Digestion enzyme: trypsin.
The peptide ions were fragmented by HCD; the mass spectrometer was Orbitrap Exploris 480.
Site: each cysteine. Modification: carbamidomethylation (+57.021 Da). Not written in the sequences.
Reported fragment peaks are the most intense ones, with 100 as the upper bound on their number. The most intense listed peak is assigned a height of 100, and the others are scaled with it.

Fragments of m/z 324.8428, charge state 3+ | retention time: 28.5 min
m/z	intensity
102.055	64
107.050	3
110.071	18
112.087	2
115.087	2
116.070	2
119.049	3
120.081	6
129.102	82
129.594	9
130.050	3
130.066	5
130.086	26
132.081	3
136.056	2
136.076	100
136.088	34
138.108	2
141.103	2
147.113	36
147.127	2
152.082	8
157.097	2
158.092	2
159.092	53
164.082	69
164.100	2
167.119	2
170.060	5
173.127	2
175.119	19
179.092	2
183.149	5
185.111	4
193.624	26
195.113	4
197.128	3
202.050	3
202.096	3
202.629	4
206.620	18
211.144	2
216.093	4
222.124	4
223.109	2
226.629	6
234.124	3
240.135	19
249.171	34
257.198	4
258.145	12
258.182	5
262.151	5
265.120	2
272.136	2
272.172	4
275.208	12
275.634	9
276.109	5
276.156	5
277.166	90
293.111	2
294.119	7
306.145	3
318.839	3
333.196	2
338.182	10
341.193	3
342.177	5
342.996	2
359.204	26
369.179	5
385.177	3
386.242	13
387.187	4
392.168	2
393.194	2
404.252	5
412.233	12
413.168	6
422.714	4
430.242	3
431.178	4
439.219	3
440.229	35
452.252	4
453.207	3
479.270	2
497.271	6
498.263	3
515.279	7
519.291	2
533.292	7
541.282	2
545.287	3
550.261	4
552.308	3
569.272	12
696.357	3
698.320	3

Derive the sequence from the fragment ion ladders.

The precursor appears at m/z 324.8428 with charge 3+; its neutral mass is 971.507 Da.

Beginning at water plus a proton (19.018), read the y ions from the C-terminus:
y1 147.113: +128.095 = K
y2 275.208: +128.095 = K
y3 404.252: +129.044 = E
y4 533.292: +129.040 = E
y5 696.357: +163.065 = Y
Taking the last y ion from MH+ leaves 276.16 = a gap that fits L/I + Y (order open)

b ladder, read from the N-terminal end, beginning with a proton (1.007):
b1 164.082: +163.075 = perhaps Y
b2 277.166: +113.084 = L/I
b3 440.229: +163.063 = Y
b4 569.272: +129.043 = E
b5 698.320: +129.048 = E
From: last b ion; to: whole peptide (MH+ - H2O); difference: 256.18 = perhaps K + K

These steps get as far as {163.075}LYEEKK, leaving the gaps open. Mass does not tell L from I, so L stands for either.

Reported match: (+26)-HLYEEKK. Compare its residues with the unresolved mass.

163.075 Da is (+26)-H, whose residues add up to 163.075.
Whole peptide: calculated 971.508 Da, measured 971.507.

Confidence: 0.85
Marked peaks: Imm-E 102.055 | Imm-H 110.071 | y1-H2O 129.102 | y2-NH3^2 129.594 | y1-NH3 130.086 | Imm-Y 136.076 | a1 136.088 | y2^2 138.108 | y1 147.113 | b1 164.082 | y3-H2O^2 193.624 | y3^2 202.629 | a2 249.171 | y2-H2O 257.198 | y4-H2O^2 258.145 | y2-NH3 258.182 | int(YE-CO) 265.120 | y2 275.208 | b2 277.166 | int(YE) 293.111 | p-H2O^3 318.839 | int(EEK-H2O) 369.179 | y3-H2O 386.242 | int(EEK) 387.187 | y3 404.252 | a3 412.233 | b3 440.229 | y4-H2O 515.279 | y4 533.292 | b4 569.272 | y5 696.357 | b5 698.320